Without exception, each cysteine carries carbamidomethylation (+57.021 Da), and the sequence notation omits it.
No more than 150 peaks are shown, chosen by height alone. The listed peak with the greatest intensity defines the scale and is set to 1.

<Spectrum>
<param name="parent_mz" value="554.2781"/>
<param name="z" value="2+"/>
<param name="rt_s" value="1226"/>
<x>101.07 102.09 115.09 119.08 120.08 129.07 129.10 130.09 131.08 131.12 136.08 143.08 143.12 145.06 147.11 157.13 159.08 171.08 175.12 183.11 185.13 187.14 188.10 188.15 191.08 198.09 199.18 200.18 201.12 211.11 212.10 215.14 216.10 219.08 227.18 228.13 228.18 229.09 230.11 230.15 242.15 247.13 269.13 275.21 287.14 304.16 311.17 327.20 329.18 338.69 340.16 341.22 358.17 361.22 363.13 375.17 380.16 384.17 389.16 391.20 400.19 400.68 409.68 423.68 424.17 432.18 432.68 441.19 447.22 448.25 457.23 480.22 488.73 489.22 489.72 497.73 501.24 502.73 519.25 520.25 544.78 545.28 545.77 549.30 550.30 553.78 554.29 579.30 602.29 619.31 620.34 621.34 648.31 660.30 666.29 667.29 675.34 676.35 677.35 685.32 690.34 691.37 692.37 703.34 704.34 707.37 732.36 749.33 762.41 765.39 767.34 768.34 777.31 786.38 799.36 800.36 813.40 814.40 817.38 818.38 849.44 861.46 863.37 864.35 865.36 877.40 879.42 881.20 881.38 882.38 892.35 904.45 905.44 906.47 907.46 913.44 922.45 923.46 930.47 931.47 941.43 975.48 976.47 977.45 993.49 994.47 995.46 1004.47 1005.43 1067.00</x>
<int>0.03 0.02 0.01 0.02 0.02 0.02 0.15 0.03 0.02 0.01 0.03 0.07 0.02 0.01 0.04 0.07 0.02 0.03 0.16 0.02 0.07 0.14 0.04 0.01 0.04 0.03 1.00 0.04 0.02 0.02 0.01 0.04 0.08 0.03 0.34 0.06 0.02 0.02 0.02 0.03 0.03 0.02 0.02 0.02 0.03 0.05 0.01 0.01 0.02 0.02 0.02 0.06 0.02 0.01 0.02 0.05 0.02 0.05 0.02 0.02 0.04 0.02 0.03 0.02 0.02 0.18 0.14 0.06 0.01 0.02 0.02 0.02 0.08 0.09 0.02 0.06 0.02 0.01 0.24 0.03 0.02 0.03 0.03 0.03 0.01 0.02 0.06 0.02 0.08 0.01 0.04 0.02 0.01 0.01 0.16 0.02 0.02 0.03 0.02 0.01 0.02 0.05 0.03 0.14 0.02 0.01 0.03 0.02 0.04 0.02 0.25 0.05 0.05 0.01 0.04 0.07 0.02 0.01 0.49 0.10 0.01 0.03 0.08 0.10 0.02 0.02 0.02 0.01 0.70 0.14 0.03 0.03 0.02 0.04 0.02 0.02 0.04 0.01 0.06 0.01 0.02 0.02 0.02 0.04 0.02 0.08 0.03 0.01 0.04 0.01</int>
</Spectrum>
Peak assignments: y1 +R 175.12, y2 +E 304.16, y4 +SQ 519.25, y5 +M(+15.99) 666.29, y6 +T 767.34, y6^2 384.17, y7 +N 881.38, y7^2 441.19, y8 +L 994.47, y8^2 497.73, b2 +LL 227.18, b3 +N 341.22, y2-NH3 287.14, y4-H2O 501.24, y5-CH4SO 602.29, y6-CH4SO 703.34, y6-H2O 749.33, y6-H2O^2 375.17, y7-CH4SO 817.38, y7-H2O 863.37, y7-NH3 864.35, y7-H2O^2 432.18, y8-CH4SO 930.47, y8-H2O^2 488.73, y8-NH3^2 489.22, b7-H2O 786.38, a2 199.18, p-NH3^2 545.77, int(NT-CO) 188.10, int(NT-H2O) 198.09, int(NT) 216.10, int(LN) 228.13, int(LNT-H2O) 311.17, int(LNT) 329.18, int(NTM(+15.99)) 363.13, imm(Q) 101.07, a2 iso1 200.18, b2 iso1 228.18, y8-NH3^2 iso1 489.72, y4 iso1 520.25, y5 iso1 667.29, y6-CH4SO iso1 704.34, y6 iso1 768.34, y7-CH4SO iso1 818.38, y7-NH3 iso1 865.36, y7 iso1 882.38, y8-CH4SO iso1 931.47
Interpretation: LLNTM(+15.99)SQER (firm)
Chemical formula: C44H78N14O17S; Monoisotopic mass: 1106.5390 Da; Mass error: +2.4 ppm; Explained intensity: 65%; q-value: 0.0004; Protein match: RNA helicase (AXG93_1130s1780, A0A176VG96); Residues: 173-181; Organism: Marchantia polymorpha; Precursor neutral mass: 1106.542 Da

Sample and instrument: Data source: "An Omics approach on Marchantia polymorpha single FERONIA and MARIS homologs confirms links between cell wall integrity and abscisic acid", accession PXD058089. The analysed material came from Marchantia polymorpha. Experimental condition: run type: fraction series; material: thallus with rhizoids; pooled conditions: Tak-1, Tak-2, Mpfer-1, Mpmri-1; extract: strong cation exchange fractionation; fraction: SCX fraction 5. Proteolysis: trypsin. The fragmentation method was HCD, and the measurements were made on Q Exactive Plus.